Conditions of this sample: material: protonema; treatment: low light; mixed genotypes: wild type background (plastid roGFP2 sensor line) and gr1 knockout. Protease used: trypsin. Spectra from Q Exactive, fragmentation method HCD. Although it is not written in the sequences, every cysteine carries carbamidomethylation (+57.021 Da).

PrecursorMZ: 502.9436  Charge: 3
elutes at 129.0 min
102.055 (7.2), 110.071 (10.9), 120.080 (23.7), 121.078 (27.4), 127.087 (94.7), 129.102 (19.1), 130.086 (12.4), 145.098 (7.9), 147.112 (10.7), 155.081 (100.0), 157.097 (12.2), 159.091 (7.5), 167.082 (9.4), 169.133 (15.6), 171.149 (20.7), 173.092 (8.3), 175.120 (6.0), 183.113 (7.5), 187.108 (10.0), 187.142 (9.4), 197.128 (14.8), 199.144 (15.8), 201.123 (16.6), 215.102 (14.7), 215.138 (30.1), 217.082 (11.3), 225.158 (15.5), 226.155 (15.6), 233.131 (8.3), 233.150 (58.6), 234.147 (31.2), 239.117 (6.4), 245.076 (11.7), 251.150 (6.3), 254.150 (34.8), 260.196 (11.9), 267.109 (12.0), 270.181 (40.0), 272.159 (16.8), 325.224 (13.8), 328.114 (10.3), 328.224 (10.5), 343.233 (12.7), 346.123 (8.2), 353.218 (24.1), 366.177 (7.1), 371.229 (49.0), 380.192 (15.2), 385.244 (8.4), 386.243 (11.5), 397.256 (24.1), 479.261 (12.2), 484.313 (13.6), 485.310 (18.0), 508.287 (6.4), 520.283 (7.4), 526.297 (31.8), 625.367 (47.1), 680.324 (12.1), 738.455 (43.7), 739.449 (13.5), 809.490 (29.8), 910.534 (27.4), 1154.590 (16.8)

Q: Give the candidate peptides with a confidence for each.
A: GPVVDETALVEHLK
Certainty: very high, 99%
Close rivals: nothing close

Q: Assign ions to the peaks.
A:
147.112  y1
260.196  y2
397.256  y3
526.297  y4
625.367  y5
738.455  y6
809.490  y7
910.534  y8
1154.590  y10
155.081  b2
254.150  b3
353.218  b4
129.102  y1-18
130.086  y1-17
508.287  y4-18
680.324  b7-18
127.087  a2
226.155  a3
325.224  a4
145.098  internal-TA-28
169.133  internal-PV-28
171.149  internal-VV-28
173.092  internal-TA
187.108  internal-VD-28
197.128  internal-PV
199.144  internal-VV
215.102  internal-VD
217.082  internal-DE-28
245.076  internal-DE
251.150  internal-HL
267.109  internal-EH
328.114  internal-DET-18
346.123  internal-DET
366.177  internal-VEH
380.192  internal-EHL
385.244  internal-TALV
479.261  internal-LVEH
102.055  immonium E
110.071  immonium H

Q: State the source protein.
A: glycerate dehydrogenase (LOC112294925, A9RE03), residues 275 to 288.

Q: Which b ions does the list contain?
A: b2, b3 and b4.

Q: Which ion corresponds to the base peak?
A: m/z 155.081 represents b2, namely the first 2 residues (GP), charge 1+.